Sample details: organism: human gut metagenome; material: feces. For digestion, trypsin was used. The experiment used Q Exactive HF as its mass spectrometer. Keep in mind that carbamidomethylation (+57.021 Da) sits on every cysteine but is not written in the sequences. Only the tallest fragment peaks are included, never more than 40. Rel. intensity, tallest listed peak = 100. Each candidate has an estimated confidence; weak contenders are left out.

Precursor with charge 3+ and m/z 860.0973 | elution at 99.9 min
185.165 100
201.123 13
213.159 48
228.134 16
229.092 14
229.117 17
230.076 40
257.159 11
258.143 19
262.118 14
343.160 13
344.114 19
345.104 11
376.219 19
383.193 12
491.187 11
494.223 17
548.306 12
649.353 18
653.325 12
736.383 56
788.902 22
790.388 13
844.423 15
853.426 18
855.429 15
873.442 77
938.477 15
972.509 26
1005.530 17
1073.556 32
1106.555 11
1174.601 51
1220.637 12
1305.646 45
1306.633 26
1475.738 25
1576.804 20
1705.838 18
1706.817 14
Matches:
  VLNDNFGIETGLMTTVHSTTATQK, probability 0.99
Modifications: none | Calculated mass: 2577.2745 Da | Mass error: -1.7 ppm | Bond coverage: 14 of 23 | Residues whose order the peaks leave open: V1-L2, N3-F6, G7-I8, G11-L12, T20-A21, T22-K24
Assigned peaks: {"185.165": "a2", "201.123": "internal TV", "213.159": "b2", "228.134": "internal LN", "230.076": "internal ND", "257.159": "y2-H2O", "258.143": "y2-NH3", "262.118": "internal NF", "343.160": "internal LND", "376.219": "y3", "491.187": "internal NDNF", "548.306": "y5", "649.353": "y6", "653.325": "y12++", "736.383": "y7", "788.902": "y15++", "844.423": "y16-H2O++", "853.426": "y16++", "855.429": "b8-H2O", "873.442": "b8", "938.477": "y18++", "972.509": "y9", "1073.556": "y10", "1174.601": "y11", "1305.646": "y12", "1475.738": "y14", "1576.804": "y15", "1705.838": "b16"}